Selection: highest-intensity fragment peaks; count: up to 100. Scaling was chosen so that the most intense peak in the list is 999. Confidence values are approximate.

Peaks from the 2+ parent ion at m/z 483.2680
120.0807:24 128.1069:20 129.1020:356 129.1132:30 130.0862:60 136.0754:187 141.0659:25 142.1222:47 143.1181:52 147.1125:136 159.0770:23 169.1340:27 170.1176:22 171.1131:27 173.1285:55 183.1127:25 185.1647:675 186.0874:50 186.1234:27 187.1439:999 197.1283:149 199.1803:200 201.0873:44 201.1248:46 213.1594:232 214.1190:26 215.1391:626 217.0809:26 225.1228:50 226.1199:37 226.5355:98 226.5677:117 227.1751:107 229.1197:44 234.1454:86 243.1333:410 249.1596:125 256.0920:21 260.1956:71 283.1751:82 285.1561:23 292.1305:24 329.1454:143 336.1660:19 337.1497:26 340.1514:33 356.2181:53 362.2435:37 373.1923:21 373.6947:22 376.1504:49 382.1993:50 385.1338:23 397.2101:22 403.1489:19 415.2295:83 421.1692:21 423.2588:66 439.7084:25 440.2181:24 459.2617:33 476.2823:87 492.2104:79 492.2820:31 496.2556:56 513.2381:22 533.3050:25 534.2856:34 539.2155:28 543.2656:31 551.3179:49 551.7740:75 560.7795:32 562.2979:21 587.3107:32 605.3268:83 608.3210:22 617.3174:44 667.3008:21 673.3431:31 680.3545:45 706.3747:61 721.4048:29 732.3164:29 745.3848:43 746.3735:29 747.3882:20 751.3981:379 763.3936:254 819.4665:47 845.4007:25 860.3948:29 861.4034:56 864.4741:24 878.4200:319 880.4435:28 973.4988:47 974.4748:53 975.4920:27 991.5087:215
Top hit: TIAEQYLK
Confidence: probable, 90%
Next best: TLAEQYLK, unlikely, 10%
The sequence fits with Ile and with Leu.
Modifications: none | Molecular formula: C44H72N10O14 | Theoretical neutral mass: 964.5229 Da | Explained intensity: 39% | Neutral mass: 964.521 Da | Order not shown by the fragments: none
What each peak is, assuming the first: y1 = 147.1125 | y2 = 260.1956 | y3 = 423.2588 | y4 = 551.3179 | y5 = 680.3545 | y6 = 751.3981 | y7 = 864.4741 | b2 = 215.1391 | y1-H2O = 129.1020 | y1-NH3 = 130.0862 | y4-H2O = 533.3050 | y4-NH3 = 534.2856 | b2-H2O = 197.1283 | b4-H2O = 397.2101 | a2 = 187.1439 | internal-AEQ = 329.1454 | internal-EQY = 421.1692 | internal-AEQY = 492.2104 | imm Y = 136.0754
Likely also present: VLLELDGTENKSK, charge 3, m/z 482.60; its peaks: b2 = 213.1594 | y2 = 234.1454 | y4 = 476.2823 | y5 = 605.3268 | y6 = 706.3747 | y7 = 763.3936 | y8 = 878.4200 | y9 = 991.5087

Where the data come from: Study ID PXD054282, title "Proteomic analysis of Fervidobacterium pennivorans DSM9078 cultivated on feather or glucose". Organism(s): Fervidobacterium pennivorans DSM 9078. Experimental condition: strain: DSM 9078; genome: CP003260. Digestion was done with trypsin. Measurements were performed with Orbitrap Exploris 480 as the instrument.